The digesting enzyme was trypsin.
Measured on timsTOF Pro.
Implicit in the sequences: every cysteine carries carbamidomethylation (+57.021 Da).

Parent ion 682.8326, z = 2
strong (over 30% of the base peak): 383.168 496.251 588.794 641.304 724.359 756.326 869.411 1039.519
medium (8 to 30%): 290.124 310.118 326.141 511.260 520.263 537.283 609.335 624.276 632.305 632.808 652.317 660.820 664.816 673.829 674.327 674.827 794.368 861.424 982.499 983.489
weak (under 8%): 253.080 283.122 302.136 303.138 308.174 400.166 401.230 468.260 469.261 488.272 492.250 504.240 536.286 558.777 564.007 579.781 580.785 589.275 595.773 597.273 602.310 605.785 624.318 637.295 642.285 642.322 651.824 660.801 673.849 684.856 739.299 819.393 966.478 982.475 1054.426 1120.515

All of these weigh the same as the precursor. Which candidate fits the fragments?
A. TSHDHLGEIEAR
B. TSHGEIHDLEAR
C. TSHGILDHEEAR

Selected: C, TSHGILDHEEAR.

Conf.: 99%
Labelled peaks:
588.79	y10^2+
641.30	y5
869.41	y7
1039.52	y9
756.33	y6
383.17	b4
496.25	b5
724.36	b7
326.14	b3
674.83	precursor-17^2+ iso1
632.81	y11^2+ iso1
674.33	precursor-17^2+
982.50	y8
632.31	y11^2+
673.83	precursor-18^2+
609.34	b6
520.26	y9^2+
511.26	y9-18^2+
861.42	b8
624.28	y5-17
468.26	a5
739.30	y6-17
308.17	internal HGI
595.77	b11^2+
579.78	y10-18^2+
504.24	y4